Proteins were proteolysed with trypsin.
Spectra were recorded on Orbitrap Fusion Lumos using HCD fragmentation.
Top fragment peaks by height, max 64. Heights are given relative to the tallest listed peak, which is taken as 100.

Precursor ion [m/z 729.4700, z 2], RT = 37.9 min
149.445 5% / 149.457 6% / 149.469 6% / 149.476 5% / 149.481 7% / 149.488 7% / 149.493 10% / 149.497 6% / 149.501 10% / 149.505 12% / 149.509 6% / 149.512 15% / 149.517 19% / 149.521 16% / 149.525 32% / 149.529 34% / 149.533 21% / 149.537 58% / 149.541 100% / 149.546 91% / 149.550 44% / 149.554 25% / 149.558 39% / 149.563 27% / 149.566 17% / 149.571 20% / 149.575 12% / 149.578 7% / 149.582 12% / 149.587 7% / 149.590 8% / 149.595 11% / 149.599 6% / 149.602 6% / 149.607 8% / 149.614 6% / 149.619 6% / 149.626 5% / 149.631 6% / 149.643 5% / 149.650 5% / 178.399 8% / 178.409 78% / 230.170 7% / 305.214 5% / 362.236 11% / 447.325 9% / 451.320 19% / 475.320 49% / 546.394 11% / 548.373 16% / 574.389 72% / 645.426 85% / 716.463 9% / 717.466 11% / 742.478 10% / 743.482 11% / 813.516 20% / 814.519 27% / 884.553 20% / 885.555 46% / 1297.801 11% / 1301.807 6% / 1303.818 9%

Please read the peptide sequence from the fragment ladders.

The precursor has m/z 729.4700 and charge 2+, which gives a neutral mass of 1456.925 Da.

y series read C-terminus first; origin at water plus a proton (19.018):
y1 451.320: +432.302 = K(+304.21)
y2 548.373: +97.053 = P
y3 645.426: +97.053 = P
y4 716.463: +71.037 = A
y6 884.553: +168.090 = perhaps A + P (order unknown)
Final y -> MH+: 573.38 = perhaps L/I + R, after taking off the terminal +304.21 (order unknown)

b series, read from the N-terminus, beginning at a proton (1.007):
b1 362.236: +361.229 = G with the terminal +304.21
b2 475.320: +113.084 = L/I
b3 574.389: +99.069 = V
b5 742.478: +168.089 = perhaps A + P (order unknown)
b6 813.516: +71.038 = A
(MH+ - H2O) less the final b ion: 626.41 = a gap that this step does not resolve

So far the sequence reads (+304.21)-GLV[168.089]APPK(+304.21), with masses in place of the unread parts. Each L may be isoleucine.

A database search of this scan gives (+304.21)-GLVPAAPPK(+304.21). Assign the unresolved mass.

The gap of 168.089 is PA, calculated 168.090.
The whole peptide comes to 1456.926 Da, against 1456.925 measured.

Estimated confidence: 99%
Peak labels:
451.320 → y1 +K(+304.21)
548.373 → y2 +P
645.426 → y3 +P
716.463 → y4 +A
884.553 → y6 +PA
362.236 → b1 +(+304.21)-G
475.320 → b2 +L
574.389 → b3 +V
742.478 → b5 +PA
813.516 → b6 +A
447.325 → a2
546.394 → a3
305.214 → cleaved tag